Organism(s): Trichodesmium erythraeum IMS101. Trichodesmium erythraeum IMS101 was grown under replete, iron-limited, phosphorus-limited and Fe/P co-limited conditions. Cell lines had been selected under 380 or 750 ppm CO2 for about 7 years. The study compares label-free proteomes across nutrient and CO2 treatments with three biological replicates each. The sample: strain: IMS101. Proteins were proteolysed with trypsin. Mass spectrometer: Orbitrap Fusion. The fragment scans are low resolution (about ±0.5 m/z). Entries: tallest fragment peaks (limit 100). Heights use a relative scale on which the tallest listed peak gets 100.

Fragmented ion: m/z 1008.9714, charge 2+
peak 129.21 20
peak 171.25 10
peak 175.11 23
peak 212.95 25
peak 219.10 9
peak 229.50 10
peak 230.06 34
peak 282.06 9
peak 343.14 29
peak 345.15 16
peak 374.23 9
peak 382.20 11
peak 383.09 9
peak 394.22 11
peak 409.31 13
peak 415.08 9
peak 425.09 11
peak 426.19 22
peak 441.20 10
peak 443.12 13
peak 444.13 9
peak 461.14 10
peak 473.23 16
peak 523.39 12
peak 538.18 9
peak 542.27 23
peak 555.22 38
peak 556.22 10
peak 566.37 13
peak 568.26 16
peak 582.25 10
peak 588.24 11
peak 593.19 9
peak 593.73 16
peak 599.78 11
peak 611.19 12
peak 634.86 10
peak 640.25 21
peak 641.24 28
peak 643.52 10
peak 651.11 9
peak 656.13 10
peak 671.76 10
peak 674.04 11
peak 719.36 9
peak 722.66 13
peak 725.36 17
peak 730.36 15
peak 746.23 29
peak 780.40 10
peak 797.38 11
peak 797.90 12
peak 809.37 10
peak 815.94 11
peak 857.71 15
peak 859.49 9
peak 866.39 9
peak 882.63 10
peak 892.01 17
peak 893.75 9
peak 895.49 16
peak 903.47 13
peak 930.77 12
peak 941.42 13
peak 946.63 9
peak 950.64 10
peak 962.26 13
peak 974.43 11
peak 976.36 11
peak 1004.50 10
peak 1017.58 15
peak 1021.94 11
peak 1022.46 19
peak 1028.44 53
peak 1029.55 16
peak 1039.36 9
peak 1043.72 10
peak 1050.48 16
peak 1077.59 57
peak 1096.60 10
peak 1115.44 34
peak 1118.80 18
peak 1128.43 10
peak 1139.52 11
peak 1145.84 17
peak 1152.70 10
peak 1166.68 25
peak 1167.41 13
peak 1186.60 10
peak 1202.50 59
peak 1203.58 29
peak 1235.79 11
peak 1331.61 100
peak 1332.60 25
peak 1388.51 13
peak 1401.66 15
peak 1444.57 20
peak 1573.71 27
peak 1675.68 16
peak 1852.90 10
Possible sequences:
* DNLTEIESSSTNSLTSYR	very high, 99%
Modified residues: none | Chemical formula: C82H133N23O36 | Theoretical neutral mass: 2015.9284 Da | Precursor error: -0.1 ppm | Backbone bonds with an ion: 11 of 17 | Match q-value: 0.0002 | Source protein: Small GTP-binding protein (Tery_0499, Q118X0) | Protein's organism: Trichodesmium erythraeum | Residues whose order the peaks leave open: D1-N2, T11-T15, S16-Y17
Annotated peaks: 175.11 y1, 425.09 y3, 941.42 y8, 1028.44 y9, 1115.44 y10, 1202.50 y11, 1331.61 y12, 1444.57 y13, 1573.71 y14, 230.06 b2, 343.14 b3, 212.95 b2-NH3, 426.19 b4-H2O, 555.22 b5-H2O, 797.38 b7-H2O, 1029.55 y9 13C, 1203.58 y11 13C, 1332.60 y12 13C